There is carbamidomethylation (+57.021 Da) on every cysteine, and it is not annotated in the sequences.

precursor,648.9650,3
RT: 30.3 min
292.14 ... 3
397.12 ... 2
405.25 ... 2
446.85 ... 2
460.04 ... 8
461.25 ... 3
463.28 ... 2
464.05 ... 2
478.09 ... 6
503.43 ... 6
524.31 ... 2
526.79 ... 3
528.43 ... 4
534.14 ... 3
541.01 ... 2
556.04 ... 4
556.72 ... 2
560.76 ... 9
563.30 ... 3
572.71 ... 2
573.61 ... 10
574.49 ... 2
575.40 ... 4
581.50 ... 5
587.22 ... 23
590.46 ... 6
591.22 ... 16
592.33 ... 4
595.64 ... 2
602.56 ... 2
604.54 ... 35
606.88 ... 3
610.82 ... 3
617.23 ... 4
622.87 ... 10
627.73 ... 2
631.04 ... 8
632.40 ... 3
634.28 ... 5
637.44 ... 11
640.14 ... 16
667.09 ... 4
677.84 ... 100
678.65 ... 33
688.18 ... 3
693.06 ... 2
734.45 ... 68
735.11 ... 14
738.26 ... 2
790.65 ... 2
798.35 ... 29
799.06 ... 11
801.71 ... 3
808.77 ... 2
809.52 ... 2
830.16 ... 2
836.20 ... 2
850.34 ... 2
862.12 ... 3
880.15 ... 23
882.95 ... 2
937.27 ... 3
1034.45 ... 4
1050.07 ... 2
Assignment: ADYQIFSDGACDIGKER (secure)
PTMs: only the fixed ones; Elemental formula: C82H125N23O30S; Monoisotopic mass: 1943.8683 Da; Precursor error: +2.5 ppm; Matched intensity: 58%; Backbone bonds with an ion: 7 of 16; Species: Anaerotignum neopropionicum
Assigned peaks: 677.84 (y12++); 734.45 (y13++); 604.54 (y11++); 798.35 (y14++); 880.15 (y15++); 587.22 (y15+++); 591.22 (b5); 560.76 (y10++); 460.04 (b4-H2O); 503.43 (y9++); 478.09 (b4); 592.33 (b5 iso1); 738.26 (b6)

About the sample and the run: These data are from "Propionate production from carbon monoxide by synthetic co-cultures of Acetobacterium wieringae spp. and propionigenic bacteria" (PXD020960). Species in the dataset: Acetobacterium wieringae and Anaerotignum neopropionicum DSM 3847. Experimental condition: strain: Acetobacterium wieringae strain JM + Anaerotignum neopropionicum DSM 3847; material: cell pellet; treatment: carbon monoxide with 20 mM acetate; medium: basal medium with 1 mM formate, 0.1 g/L yeast extract, 20 mM acetate, CO/N2/CO2 (50:30:20) headspace; time: day 15; extract: SDS lysate, in-gel trypsin digest; fraction: gel slice 1. Protease for the digest: trypsin. The fragmentation method was CID, and the measurements were made on LTQ Orbitrap. Low-resolution MS/MS; allow 0.5 m/z on fragment masses.